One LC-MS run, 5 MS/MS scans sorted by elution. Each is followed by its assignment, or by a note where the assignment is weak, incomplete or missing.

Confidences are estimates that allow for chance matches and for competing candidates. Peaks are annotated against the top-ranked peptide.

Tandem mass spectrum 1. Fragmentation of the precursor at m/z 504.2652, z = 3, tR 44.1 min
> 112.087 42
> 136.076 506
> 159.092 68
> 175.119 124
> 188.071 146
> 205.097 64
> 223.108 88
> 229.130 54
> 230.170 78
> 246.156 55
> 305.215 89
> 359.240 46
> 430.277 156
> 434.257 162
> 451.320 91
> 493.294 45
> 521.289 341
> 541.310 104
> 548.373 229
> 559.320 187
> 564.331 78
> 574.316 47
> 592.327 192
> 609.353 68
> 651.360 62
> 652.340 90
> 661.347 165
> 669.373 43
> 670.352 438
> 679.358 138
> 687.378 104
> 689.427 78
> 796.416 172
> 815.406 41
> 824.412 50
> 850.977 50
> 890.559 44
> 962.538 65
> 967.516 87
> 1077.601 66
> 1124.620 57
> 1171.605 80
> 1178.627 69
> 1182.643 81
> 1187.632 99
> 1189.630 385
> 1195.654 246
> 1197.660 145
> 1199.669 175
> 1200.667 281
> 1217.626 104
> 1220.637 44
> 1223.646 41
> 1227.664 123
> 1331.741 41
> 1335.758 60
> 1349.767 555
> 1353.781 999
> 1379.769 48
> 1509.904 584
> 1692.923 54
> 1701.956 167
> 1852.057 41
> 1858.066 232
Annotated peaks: no assignments
What it could be: unassigned

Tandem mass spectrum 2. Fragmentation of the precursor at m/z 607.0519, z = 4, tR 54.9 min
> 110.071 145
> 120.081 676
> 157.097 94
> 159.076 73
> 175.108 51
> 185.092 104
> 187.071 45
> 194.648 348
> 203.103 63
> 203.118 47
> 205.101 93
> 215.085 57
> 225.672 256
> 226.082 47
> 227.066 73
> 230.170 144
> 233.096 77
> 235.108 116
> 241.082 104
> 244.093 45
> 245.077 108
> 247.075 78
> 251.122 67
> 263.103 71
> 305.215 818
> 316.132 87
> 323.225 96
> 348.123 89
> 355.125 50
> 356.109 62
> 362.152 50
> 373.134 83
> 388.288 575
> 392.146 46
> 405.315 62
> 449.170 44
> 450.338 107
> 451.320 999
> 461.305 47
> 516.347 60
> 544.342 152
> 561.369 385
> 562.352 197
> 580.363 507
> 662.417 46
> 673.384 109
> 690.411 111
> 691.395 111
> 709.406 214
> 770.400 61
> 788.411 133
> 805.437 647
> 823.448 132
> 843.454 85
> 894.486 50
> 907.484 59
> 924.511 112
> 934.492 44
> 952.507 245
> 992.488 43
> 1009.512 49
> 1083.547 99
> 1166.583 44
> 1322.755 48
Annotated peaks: 120.081 [F immonium], 159.076 [int DA-CO], 175.108 [int TT-CO], 185.092 [int TT-H2O], 187.071 [int DA], 203.103 [int TT], 205.101 [int MT-CO], 215.085 [int MT-H2O], 226.082 [int NE-H2O], 227.066 [int ED-H2O], 233.096 [int MT], 235.108 [int DF-CO], 244.093 [int NE], 245.077 [int ED], 247.075 [int MD], 263.103 [int DF], 305.215 [tag ion], 348.123 [int TMD], 355.125 [int QED-H2O], 373.134 [int QED], 392.146 [int EDF], 405.315 [a_1], 449.170 [int TTMD], 451.320 [y_1], 544.342 [b_2-NH3], 561.369 [b_2], 562.352 [y_2-H2O], 580.363 [y_2], 662.417 [a_3], 673.384 [b_3-NH3], 690.411 [b_3], 691.395 [y_3-H2O], 709.406 [y_3], 788.411 [b_4-NH3], 805.437 [b_4], 823.448 [y_4], 894.486 [y_5], 924.511 [a_5], 934.492 [b_5-H2O], 952.507 [b_5], 992.488 [y_6-NH3], 1009.512 [y_6], 1083.547 [b_6], 1166.583 [b_7-H2O]
What it could be: {"[TMTpro]-KQEDFMTTMDANEEK[TMTpro]": 0.50, "K[TMTpro]QEDFMTTMDANEEK[TMTpro]": 0.45}
The peaks do not settle the modification site.

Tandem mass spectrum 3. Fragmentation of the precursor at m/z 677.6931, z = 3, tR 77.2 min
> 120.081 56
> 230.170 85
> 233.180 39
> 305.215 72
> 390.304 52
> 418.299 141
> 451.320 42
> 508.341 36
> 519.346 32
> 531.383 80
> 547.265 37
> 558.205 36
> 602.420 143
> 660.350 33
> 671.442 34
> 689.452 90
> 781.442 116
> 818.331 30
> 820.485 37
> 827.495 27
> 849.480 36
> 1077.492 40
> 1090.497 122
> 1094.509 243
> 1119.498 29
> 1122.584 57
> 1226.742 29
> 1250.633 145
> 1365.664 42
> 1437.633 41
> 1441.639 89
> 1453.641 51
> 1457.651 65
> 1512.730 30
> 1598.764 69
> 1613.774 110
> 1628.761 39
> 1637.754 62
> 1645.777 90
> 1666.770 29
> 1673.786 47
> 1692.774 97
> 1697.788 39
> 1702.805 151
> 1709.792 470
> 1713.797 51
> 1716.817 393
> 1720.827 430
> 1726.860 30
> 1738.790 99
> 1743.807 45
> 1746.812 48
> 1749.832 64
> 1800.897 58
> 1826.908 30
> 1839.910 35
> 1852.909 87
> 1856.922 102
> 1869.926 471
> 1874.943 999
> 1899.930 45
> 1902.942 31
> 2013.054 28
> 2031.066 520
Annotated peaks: no assignments
What it could be: no confident match

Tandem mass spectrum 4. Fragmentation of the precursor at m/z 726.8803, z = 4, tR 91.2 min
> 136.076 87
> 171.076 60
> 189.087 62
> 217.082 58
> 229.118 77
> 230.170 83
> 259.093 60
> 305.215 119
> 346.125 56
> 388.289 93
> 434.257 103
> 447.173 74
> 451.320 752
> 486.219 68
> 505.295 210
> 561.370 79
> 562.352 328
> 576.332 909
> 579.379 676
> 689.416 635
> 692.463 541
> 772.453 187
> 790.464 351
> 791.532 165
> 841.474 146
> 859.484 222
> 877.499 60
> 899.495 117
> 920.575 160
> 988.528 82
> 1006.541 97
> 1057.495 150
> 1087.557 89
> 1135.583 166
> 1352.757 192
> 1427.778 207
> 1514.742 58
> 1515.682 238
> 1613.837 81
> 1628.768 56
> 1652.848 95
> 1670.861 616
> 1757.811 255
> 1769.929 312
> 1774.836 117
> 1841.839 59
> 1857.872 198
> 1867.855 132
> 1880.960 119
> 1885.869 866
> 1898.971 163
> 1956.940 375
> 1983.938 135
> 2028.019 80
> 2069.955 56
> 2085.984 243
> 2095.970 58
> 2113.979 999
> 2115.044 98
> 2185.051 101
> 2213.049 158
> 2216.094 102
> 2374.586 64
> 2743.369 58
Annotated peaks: 171.076 [int TS-H2O], 189.087 [int TS], 217.082 [int SE], 229.118 [int EV], 259.093 [int EE], 305.215 [tag ion], 346.125 [int SEE], 434.257 [b_1], 447.173 [int TSEE], 451.320 [y_1], 486.219 [int EQVE], 505.295 [b_2], 561.370 [y_2-H2O], 562.352 [y_2-NH3], 576.332 [b_3], 579.379 [y_2], 689.416 [b_4], 692.463 [y_3], 772.453 [b_5-H2O], 790.464 [b_5], 791.532 [y_4], 859.484 [b_6-H2O], 877.499 [b_6], 920.575 [y_5], 988.528 [b_7-H2O], 1006.541 [b_7], 1135.583 [b_8], 1515.682 [b_12], 1613.837 [y_11], 1628.768 [b_13], 1652.848 [y_12-H2O], 1670.861 [y_12], 1757.811 [b_14], 1769.929 [y_13], 1857.872 [a_15], 1867.855 [b_15-H2O], 1880.960 [y_14-H2O], 1885.869 [b_15], 1898.971 [y_14], 2028.019 [y_15], 2085.984 [a_17], 2095.970 [b_17-H2O], 2113.979 [b_17], 2115.044 [y_16], 2185.051 [a_18], 2213.049 [b_18], 2216.094 [y_17]
What it could be: {"[TMTpro]-EAALTSEEVGADLEQVEVLQK[TMTpro] with a calcium ion in place of two protons (+37.947 Da); the site is not settled": 0.90}

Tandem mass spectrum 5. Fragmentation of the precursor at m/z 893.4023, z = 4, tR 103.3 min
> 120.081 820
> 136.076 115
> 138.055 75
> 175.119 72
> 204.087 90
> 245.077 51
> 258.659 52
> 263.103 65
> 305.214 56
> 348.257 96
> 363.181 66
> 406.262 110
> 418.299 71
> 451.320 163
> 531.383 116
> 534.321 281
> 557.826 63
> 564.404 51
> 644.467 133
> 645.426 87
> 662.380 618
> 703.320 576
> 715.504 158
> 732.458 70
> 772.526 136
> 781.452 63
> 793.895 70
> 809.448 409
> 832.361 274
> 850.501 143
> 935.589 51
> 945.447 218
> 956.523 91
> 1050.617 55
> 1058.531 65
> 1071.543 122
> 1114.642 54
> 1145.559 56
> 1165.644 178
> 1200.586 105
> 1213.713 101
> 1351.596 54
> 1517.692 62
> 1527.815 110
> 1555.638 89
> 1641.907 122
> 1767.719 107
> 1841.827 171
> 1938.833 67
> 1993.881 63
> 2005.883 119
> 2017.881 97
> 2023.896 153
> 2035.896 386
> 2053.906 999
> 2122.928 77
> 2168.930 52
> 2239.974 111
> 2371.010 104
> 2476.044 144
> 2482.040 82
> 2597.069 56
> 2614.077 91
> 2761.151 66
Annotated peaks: 120.081 [F immonium], 175.119 [y_1], 245.077 [int DE], 263.103 [int FD], 305.214 [tag ion], 363.181 [y_3], 406.262 [b_1], 534.321 [b_2], 662.380 [b_3], 703.320 [y_6], 781.452 [a_4], 809.448 [b_4], 832.361 [y_7], 945.447 [y_8], 956.523 [b_5], 1058.531 [y_9], 1071.543 [b_6], 1145.559 [y_10], 1200.586 [b_7], 1517.692 [b_10], 1767.719 [b_12], 1938.833 [y_17-H2O], 1993.881 [b_14], 2035.896 [y_18-H2O], 2053.906 [y_18], 2122.928 [b_15], 2168.930 [y_19], 2239.974 [y_20], 2371.010 [y_21], 2482.040 [y_22-H2O], 2597.069 [y_23-H2O]
What it could be: {"[TMTpro]-TQQFFDEMADPDLLEESSSLLEPNEMGR + a calcium ion in place of two protons (+37.947 Da) (site open)": 0.90}

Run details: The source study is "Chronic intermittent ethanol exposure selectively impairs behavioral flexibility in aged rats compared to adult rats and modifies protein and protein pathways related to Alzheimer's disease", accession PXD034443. The specimen is from Rattus norvegicus. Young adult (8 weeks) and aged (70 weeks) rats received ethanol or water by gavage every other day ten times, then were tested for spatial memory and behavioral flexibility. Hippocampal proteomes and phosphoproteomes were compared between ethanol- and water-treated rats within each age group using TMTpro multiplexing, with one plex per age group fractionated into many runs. Sample conditions: material: hippocampus; time: young adult (8 weeks old at start); tmt mix: ethanol gavage and water gavage rats; fraction: 12. Proteins were digested with trypsin. Data were collected on Q Exactive HF.